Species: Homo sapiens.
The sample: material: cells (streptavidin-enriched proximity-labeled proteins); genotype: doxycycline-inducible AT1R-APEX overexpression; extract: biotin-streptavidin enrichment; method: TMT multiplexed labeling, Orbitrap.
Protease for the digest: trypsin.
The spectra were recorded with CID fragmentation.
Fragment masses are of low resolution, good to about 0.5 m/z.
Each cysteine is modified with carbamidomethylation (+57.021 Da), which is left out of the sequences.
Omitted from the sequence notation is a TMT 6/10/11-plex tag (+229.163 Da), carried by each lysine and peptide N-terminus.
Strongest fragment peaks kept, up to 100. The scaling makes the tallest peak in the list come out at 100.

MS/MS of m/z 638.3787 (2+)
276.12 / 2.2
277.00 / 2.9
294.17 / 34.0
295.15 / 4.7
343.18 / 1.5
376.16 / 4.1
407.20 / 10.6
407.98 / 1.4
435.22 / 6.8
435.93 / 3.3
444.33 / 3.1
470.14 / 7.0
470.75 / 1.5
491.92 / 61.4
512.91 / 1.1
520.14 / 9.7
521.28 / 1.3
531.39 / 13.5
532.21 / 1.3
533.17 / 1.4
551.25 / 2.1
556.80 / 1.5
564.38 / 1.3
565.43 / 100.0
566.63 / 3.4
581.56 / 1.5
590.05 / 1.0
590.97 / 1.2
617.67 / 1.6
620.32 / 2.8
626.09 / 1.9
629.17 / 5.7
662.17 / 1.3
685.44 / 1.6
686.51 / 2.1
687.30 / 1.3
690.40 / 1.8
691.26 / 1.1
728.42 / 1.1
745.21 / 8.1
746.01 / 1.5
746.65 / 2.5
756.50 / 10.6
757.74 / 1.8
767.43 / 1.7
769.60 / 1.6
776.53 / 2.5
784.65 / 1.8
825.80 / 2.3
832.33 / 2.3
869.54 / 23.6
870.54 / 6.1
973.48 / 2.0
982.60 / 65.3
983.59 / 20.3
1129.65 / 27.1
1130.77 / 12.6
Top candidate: LTSPGALLFQ
Confidence: high, 99%
Not ruled out: none found
Calculated monoisotopic mass: 1274.7437 Da | Mass error: -0.7 ppm | Bond coverage: 7 of 9 | From protein: Mitotic checkpoint serine/threonine-protein kinase BUB1 beta (BUB1B, O60566) | Position in protein: 1041-1050 | Species: Homo sapiens | Order taken from the database: L1-T2, P4-G5
Peak annotations:
982.60,b8
294.17,y2
1129.65,b9
869.54,b7
983.59,b8+i
531.39,b3
1130.77,b9+i
407.20,y3
756.50,b6
520.14,y4
870.54,b7+i
444.33,b2
832.33,y8
276.12,y2-H2O
685.44,b5
532.21,b3+i
521.28,y4+i